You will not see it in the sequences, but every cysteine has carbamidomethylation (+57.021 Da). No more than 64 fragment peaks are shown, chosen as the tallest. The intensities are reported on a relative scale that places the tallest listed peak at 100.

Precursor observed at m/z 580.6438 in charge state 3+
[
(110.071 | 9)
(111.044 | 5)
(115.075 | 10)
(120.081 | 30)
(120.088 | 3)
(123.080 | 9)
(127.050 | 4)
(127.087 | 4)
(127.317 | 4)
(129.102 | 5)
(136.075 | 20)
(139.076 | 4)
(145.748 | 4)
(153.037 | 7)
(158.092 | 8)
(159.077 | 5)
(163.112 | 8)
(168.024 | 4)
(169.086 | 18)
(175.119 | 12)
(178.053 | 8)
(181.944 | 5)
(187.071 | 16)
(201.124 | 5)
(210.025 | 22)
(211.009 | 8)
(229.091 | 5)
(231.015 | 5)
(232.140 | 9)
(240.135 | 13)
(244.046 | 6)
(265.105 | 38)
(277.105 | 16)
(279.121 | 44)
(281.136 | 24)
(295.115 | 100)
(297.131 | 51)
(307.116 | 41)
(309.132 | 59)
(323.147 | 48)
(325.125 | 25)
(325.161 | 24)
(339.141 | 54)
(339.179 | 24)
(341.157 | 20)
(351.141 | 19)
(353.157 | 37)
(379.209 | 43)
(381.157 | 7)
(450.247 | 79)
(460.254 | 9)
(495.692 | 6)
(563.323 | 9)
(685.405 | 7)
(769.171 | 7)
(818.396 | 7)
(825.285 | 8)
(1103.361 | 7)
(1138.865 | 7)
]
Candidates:
- EGVIQHATINNLAFGR 90%
Modifications: none
Calculated mass: 1738.9115 Da
Mass error: -1.1 ppm
Bonds covered: 5 of 15
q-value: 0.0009
Observed mass: 1738.910 Da
Order not shown by the fragments: E1-G2, V3-L12
Identified fragments:
175.119: y1
232.140: y2
379.209: y3
450.247: y4
187.071: b2
158.092: y1-17
159.077: a2
110.071: imm(H)
120.081: imm(F)

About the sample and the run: Sample origin: Synechococcus elongatus PCC 7942 = FACHB-805. The sample: strain: PCC 7942; material: cells; genotype: sucrose export strain (CscB-SPS); extract: streptavidin-enriched biotinylated proteins; comparison: NblS-APEX2 bait versus parent strain without fusion. The proteins had been digested by trypsin. What were the spectra measured on? Q Exactive. Fragment m/z values are singly charged equivalents where a charge could be assigned, and as recorded otherwise.